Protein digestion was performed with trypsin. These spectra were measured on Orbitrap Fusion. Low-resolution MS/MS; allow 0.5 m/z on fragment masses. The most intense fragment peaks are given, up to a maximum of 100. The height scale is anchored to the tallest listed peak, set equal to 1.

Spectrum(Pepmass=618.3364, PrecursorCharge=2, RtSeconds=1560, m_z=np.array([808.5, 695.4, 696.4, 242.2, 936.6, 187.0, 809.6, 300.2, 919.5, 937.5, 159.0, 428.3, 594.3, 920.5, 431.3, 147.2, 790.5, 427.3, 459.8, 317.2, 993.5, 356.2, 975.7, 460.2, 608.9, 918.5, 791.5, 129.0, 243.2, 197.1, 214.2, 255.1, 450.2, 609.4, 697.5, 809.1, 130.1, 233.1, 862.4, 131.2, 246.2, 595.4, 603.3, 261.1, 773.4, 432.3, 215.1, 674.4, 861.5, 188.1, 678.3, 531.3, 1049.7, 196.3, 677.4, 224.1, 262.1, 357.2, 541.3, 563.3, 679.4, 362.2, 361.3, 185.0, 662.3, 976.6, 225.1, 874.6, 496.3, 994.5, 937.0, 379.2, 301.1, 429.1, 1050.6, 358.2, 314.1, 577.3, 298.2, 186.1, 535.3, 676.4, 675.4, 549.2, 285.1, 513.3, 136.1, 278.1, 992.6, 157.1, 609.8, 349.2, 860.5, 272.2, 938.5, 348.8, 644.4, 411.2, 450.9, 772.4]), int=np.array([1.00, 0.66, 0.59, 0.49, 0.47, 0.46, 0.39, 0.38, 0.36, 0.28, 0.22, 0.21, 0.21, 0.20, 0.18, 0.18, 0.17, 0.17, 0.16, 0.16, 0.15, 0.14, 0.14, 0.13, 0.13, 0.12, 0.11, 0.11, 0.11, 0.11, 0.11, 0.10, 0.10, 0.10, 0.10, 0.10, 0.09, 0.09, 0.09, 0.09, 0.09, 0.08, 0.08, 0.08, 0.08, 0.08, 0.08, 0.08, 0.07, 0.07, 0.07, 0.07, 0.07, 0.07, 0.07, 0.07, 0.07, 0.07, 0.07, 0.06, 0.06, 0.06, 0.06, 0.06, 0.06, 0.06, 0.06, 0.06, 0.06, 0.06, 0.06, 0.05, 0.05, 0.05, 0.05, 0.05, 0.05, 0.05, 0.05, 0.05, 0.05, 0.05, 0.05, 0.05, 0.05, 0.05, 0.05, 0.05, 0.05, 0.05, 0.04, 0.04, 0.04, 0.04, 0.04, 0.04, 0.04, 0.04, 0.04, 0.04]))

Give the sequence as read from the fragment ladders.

Precursor record: m/z 618.3364 | charge 2+ | neutral mass 1234.658 Da.

From the C-terminus, the y series, with water plus one proton (19.018) as its origin:
y1 147.2: +128.2 = K/Q
y2 246.2: +99.0 = V
y3 317.2: +71.0 = A
y4 431.3: +114.1 = N
y5 594.3: +163.0 = Y
y6 695.4: +101.1 = T
y7 808.5: +113.1 = L/I
y8 936.6: +128.1 = K/Q
y9 1049.7: +113.1 = L/I
From the last y ion to the intact peptide (MH+): 186.0 = a gap, perhaps W, or A + D, or E + G, or S + V

For the b series, read from the N-terminus and start from a proton (1.007):
b(n) 187.0: +186.0 = a gap, perhaps W, or A + D, or E + G, or S + V
b(n) 300.2: +113.2 = L/I
b(n) 428.3: +128.1 = K/Q
b(n) 541.3: +113.0 = L/I
b(n) 919.5: +378.2 = an unassigned stretch
The last b ion falls 298.2 short of MH+ minus water, which corresponds to an unassigned stretch

What the steps support is [186.0]L(K/Q)LTYNAV(K/Q); they leave the rest open. Leu and Ile weigh the same, so both are written L.

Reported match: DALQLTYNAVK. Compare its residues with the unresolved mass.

- DA: calculated 186.064, observed 186.0
Peptide mass: 1234.656 Da (calculated).

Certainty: almost certain
Labelled peaks:
129.0 → y1-H2O
136.1 → imm Y
147.2 → y1
159.0 → a2
187.0 → b2
246.2 → y2
272.2 → a3
300.2 → b3
317.2 → y3
411.2 → b4-NH3
428.3 → b4
429.1 → b4 isotope
431.3 → y4
513.3 → a5
541.3 → b5
577.3 → y5-NH3
594.3 → y5
595.4 → y5 isotope
609.4 → p-H2O++
677.4 → y6-H2O
678.3 → y6-NH3
695.4 → y6
790.5 → y7-H2O
808.5 → y7
918.5 → y8-H2O
919.5 → b8
920.5 → b8 isotope
936.6 → y8
1049.7 → y9
1050.6 → y9 isotope